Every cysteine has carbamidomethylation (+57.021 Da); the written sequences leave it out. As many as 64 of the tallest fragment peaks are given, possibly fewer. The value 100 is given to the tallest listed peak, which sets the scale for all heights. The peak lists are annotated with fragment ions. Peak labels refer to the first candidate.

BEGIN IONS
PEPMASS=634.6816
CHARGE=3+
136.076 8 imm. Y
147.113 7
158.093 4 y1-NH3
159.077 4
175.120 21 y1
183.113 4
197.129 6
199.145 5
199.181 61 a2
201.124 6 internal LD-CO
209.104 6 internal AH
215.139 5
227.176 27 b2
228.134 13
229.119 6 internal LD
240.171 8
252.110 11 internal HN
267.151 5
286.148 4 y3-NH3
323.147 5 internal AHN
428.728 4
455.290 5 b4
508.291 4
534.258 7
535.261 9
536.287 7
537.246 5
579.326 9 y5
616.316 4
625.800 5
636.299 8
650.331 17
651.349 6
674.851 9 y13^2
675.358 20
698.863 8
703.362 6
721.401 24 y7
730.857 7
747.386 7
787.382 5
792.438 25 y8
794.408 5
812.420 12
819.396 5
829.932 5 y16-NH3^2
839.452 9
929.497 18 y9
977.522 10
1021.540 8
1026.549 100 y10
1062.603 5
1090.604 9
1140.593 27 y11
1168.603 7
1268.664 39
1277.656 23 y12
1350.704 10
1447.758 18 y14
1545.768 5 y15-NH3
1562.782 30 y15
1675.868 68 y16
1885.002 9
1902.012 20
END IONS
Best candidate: LILDVAHNPHAAAYLAGR
Conf.: 99%
Alternative assignments: -
PTMs: none; Elemental formula: C86H136N26O23; Precursor mass error: -2.2 ppm; Bond coverage: 12 of 17; Order not fixed by the main ion series: Y14-G17

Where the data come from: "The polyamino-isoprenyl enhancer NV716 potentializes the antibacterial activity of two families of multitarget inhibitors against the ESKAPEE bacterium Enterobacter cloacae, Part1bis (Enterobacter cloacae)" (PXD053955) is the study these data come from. Organism(s): Enterobacter cloacae. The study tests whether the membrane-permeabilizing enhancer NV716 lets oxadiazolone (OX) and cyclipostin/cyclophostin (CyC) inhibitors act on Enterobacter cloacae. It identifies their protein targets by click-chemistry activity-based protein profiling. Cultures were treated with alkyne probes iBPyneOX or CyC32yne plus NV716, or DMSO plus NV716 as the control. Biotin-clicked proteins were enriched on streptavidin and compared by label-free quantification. Sample details: strain: ATCC 23355; material: cell lysate; extract: streptavidin enrichment of click-labelled proteins. Digestion was done with trypsin. The instrument used was Q Exactive Plus. The software merged each recognised isotope cluster into one peak at charge 1.